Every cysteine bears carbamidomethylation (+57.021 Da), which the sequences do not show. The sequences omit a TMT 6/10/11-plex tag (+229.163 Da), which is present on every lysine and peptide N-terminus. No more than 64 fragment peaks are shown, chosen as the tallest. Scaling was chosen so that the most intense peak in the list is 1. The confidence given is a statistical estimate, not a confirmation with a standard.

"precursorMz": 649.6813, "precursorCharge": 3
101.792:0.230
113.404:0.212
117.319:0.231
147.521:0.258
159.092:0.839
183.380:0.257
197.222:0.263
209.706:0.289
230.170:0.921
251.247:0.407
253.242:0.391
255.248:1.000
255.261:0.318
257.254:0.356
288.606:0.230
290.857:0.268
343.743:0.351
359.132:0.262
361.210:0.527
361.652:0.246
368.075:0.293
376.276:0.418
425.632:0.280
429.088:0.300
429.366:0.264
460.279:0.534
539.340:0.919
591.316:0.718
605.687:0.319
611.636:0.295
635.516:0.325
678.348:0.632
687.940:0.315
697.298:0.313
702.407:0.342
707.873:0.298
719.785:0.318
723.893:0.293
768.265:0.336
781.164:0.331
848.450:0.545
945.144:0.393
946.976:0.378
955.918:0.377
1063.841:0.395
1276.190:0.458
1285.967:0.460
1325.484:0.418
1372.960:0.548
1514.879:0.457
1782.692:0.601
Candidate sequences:
#1 MVMSIGWNPYYK, 99%
PTMs: only the fixed ones
Molecular formula: C86[13C]8H141N17[15N]2O21S2
Theoretical neutral mass: 1946.0200 Da
Mass error: +1.1 ppm
Share of listed intensity explained: 31%
Backbone bonds with an ion: 8 of 11
Observed mass: 1946.022 Da
Fragment matches:
| m/z | ion |
|---|---|
| 230.170 | intact tag |
| 539.340 | y2 |
| 159.092 | Imm-W |
| 591.316 | b3 |
| 678.348 | b4 |
| 848.450 | b6 |
| 460.279 | b2 |
| 361.210 | b1 |
| 376.276 | y1 |
| 702.407 | y3 |

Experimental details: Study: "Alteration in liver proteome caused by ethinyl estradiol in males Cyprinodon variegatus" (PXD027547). The sample was prepared from Cyprinodon variegatus. Sample conditions: run type: fraction series; material: liver; sex: male; TMT mix: 5 ethinyl estradiol 100 ng/L pools and 5 solvent control (DMSO) pools; time: 7 days exposure. The enzyme used for digestion was trypsin. Instrument | LTQ Orbitrap Elite.